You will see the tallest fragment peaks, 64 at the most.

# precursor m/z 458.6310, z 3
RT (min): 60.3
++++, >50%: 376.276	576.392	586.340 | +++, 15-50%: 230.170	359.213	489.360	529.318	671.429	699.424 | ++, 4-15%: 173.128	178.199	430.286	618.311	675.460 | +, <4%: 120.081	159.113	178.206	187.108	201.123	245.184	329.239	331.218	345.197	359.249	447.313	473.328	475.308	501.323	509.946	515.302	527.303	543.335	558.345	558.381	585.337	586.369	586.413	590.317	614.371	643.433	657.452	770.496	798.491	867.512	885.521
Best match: [TMT6plex]-EVAGLVSLK[TMT6plex]
Reliability: high
Modified residues: a TMT 6/10/11-plex tag on the N-terminus and a TMT 6/10/11-plex tag on K9; Calculated mass: 1372.8695 Da; Bond coverage: 7 of 8; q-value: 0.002; Species: Mus musculus; Residues whose order the peaks leave open: V2-A3
Interpreted peaks:
376.276: y1
489.360: y2
245.184: y2 2+
576.392: y3
675.460: y4
359.213: b1
529.318: b3
586.340: b4
699.424: b5
798.491: b6
885.521: b7
359.249: y1-NH3
558.381: y3-H2O
657.452: y4-H2O
867.512: b7-H2O
331.218: a1
430.286: a2
501.323: a3
558.345: a4
671.429: a5
770.496: a6
159.113: internal VS-CO
173.128: internal SL-CO
187.108: internal VS
201.123: internal SL
230.170: intact tag

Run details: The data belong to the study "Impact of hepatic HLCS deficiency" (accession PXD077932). The sample derives from Mus musculus. Sample details: run type: fraction series; material: liver; genotype: Hlcs floxed; time: 24 h fasted; tmt mix: eGFP-injected control and iCre-injected Hlcs liver knockout; fraction: 10. The protein sample was treated with trypsin for digestion. Setup: Orbitrap Fusion Lumos, HCD.